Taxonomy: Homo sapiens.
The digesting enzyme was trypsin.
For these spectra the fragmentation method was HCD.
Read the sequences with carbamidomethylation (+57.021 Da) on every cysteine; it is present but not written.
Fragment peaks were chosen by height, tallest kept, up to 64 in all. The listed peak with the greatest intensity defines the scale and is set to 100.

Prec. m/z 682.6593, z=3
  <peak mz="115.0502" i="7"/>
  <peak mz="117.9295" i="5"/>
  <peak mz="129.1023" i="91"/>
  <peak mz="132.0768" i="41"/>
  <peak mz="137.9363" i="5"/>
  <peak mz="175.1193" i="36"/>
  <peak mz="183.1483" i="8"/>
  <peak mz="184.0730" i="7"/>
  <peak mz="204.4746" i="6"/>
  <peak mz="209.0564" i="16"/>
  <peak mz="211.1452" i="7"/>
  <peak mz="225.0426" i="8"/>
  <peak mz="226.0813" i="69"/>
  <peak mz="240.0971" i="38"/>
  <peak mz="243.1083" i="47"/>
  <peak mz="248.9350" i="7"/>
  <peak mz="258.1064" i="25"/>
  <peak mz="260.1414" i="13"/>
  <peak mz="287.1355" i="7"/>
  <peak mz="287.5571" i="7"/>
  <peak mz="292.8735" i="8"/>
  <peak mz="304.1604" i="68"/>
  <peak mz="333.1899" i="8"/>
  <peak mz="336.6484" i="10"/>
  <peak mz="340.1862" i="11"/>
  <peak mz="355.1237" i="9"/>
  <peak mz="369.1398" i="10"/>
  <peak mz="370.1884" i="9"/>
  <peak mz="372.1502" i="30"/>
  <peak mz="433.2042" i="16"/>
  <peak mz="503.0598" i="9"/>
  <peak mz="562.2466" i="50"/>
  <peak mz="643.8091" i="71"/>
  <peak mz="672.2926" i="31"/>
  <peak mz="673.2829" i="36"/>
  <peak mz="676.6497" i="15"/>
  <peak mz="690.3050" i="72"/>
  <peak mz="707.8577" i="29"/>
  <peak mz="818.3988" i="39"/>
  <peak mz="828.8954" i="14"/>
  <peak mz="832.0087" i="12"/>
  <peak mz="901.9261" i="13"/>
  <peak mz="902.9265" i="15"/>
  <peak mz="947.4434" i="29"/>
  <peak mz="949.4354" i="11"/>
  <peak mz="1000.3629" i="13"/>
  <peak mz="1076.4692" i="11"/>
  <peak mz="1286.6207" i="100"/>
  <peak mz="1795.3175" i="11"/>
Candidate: NQEQMKPLEEKQEEER picked at isotope +1 (90%)
Molecular formula: C83H137N25O33S | Intensity explained: 74% | Bond coverage: 11 of 15 | From protein: 26S proteasome regulatory subunit 4 (PSMC1, P62191) | Position in protein: 81-96 | Organism: Homo sapiens | Precursor neutral mass: 2044.956 Da (M+1 peak) | Order not fixed by the main ion series: N1-Q2, Q4-M5, P7-E9
Fragment matches:
  175.1193 y1
  304.1604 y2
  433.2042 y3
  562.2466 y4
  690.3050 y5
  818.3988 y6
  947.4434 y7
  1286.6207 y10
  643.8091 y10^2
  707.8577 y11^2
  901.9261 y14^2
  243.1083 b2
  372.1502 b3
  287.1355 y2-NH3
  672.2926 y5-H2O
  673.2829 y5-NH3
  336.6484 y5-H2O^2
  828.8954 y13-NH3^2
  226.0813 b2-NH3
  355.1237 b3-NH3
  676.6497 precursor-NH3^3
  183.1483 internal PL-CO
  211.1452 internal PL
  240.0971 internal QE-H2O
  258.1064 internal QE
  260.1414 internal MK
  340.1862 internal PLE